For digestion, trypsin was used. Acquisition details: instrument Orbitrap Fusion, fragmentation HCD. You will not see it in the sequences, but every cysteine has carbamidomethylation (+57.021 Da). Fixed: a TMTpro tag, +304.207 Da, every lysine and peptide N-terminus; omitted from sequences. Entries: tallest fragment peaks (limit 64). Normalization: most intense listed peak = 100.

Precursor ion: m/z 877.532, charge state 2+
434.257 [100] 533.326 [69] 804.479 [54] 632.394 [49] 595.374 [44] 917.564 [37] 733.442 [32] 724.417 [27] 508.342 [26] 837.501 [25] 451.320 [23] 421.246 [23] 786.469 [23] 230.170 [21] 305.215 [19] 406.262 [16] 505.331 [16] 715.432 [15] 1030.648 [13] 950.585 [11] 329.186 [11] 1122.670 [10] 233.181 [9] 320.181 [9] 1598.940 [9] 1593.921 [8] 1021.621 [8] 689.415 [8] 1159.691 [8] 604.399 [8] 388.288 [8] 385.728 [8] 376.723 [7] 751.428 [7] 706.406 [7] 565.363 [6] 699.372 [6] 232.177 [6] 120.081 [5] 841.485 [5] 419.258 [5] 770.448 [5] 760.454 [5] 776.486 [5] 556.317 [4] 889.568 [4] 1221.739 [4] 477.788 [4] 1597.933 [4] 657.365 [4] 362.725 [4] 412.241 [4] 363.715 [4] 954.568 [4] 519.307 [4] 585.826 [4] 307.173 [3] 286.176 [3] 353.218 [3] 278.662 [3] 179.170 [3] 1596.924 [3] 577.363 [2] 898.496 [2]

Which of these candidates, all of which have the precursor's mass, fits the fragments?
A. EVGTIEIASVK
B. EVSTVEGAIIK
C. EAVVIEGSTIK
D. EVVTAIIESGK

The peptide is EVVTAIIESGK (D). b and y ion matches: 6 for A, 4 for B, 2 for C and 18 for D.

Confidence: 99%
Ion assignments: {"int. TAI": 286.176, "tag ion": 305.215, "a1": 406.262, "y5(2+)": 419.258, "b1": 434.257, "y1": 451.320, "a2": 505.331, "y2": 508.342, "b2": 533.326, "y3-H2O": 577.363, "y3": 595.374, "a3": 604.399, "b3": 632.394, "y4-H2O": 706.406, "b4-H2O": 715.432, "y4": 724.417, "b4": 733.442, "a5": 776.486, "b5-H2O": 786.469, "b5": 804.479, "y5": 837.501, "a6": 889.568, "b6": 917.564, "y6": 950.585, "y7": 1021.621, "b7": 1030.648, "y8": 1122.670, "b8": 1159.691, "y9": 1221.739}
Another precursor seems to contribute: NHTLALTDTGSVFAFGENK (3+), giving b2 556.317, y2 565.363, b3 657.365, y4 751.428, b4 770.448, b5 841.485, y5 898.496, b6 954.568